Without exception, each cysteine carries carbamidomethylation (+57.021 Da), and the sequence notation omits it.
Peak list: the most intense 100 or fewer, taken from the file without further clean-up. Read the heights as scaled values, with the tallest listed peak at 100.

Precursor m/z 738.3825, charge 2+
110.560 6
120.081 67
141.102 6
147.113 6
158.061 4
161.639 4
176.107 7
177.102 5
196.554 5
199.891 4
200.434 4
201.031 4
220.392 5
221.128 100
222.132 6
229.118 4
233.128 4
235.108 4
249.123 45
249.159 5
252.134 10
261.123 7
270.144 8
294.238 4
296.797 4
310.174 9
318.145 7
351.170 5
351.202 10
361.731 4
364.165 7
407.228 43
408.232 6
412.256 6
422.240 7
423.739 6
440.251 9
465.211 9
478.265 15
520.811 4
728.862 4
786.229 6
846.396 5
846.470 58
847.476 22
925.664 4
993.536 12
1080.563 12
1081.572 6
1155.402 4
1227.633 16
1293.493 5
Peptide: TFFSFPATVAPYK
Probability: 99%
Elemental formula: C74H102N14O18
Theoretical neutral mass: 1474.7497 Da
Precursor mass error: +0.5 ppm
Explained intensity: 76%
Protein match: Glycine--tRNA ligase (GARS1, A0A671WEN4)
Protein positions: 612-624
Order taken from the database: T1-F2, P6-V9
Peaks accounted for: a2 221.128 | imm. F 120.081 | y8 846.470 | b2 249.123 | y3 407.228 | y8 isotope 847.476 | y11 1227.633 | y4 478.265 | y9 993.536 | y10 1080.563 | int(PAT-H2O) 252.134 | y2 310.174 | b4-H2O 465.211 | int(PATVA) 440.251 | int(PAT) 270.144 | int(PY) 261.123 | a2 isotope 222.132 | y10 isotope 1081.572 | y1 147.113 | y3 isotope 408.232 | y8++ 423.739 | int(PY-CO) 233.128 | int(FS) 235.108

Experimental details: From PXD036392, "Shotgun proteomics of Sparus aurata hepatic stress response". The biological source of the sample is Sparus aurata. Liver proteins extracted in urea/thiourea/CHAPS, cleaned up, SP3 digestion with Trypsin/LysC; 500 ng peptides on nanoLC (50 cm C18 EASY-Spray) coupled to Q Exactive, positive-mode DDA top-10 HCD, label-free. The sample: material: liver; trial: net handling; time: 45 days. Cleaved with trypsin. Acquisition instrument: Q Exactive.